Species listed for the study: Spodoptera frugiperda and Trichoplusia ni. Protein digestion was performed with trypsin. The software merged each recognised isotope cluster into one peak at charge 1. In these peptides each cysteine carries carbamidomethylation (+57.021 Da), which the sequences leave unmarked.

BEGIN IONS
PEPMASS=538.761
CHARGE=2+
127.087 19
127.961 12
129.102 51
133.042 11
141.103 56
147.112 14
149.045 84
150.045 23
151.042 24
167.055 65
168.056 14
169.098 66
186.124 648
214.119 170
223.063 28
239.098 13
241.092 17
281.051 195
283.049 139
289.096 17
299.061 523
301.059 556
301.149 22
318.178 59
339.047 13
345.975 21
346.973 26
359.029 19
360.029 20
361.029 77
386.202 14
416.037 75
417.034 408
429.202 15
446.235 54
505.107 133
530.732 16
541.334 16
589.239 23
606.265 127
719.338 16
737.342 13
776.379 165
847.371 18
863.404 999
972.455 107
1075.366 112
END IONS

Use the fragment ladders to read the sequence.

Precursor m/z 538.761 at 2+ works out to 1075.507 Da neutral mass.

For the y series, read from the C-terminus and start from water plus a proton (19.018):
y1 147.112: +128.094 = K
y3 318.178: +171.066 = tentatively G + N, order unknown
y4 446.235: +128.057 = Q
y5 606.265: +160.030 = C(+57.02)
y6 719.338: +113.073 = L/I
y7 776.379: +57.041 = G
y8 863.404: +87.025 = S
Delta mass, final y ion to intact peptide (MH+): 213.11 = tentatively G + R, or N + V, order unknown

For the b series, read from the N-terminus and start from a proton (1.007):
b2 214.119: +213.112 = tentatively G + R, or N + V, order unknown
b3 301.149: +87.030 = S

Partial sequence: [gap 213.112]SGLCQ[gap 171.066]K. Each L may be isoleucine.

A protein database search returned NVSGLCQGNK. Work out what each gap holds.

213.112: NV, 213.111 by calculation
171.066: GN, 171.064 by calculation
Peptide mass: 1075.508 Da (calculated).

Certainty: 0.99
Fragment ions:
  129.10 y1-H2O
  133.04 imm. C(cam)
  147.11 y1
  186.12 a2
  214.12 b2
  289.10 int. CQ
  301.15 b3
  318.18 y3
  429.20 y4-NH3
  446.24 y4
  589.24 y5-NH3
  606.27 y5
  719.34 y6
  776.38 y7
  863.40 y8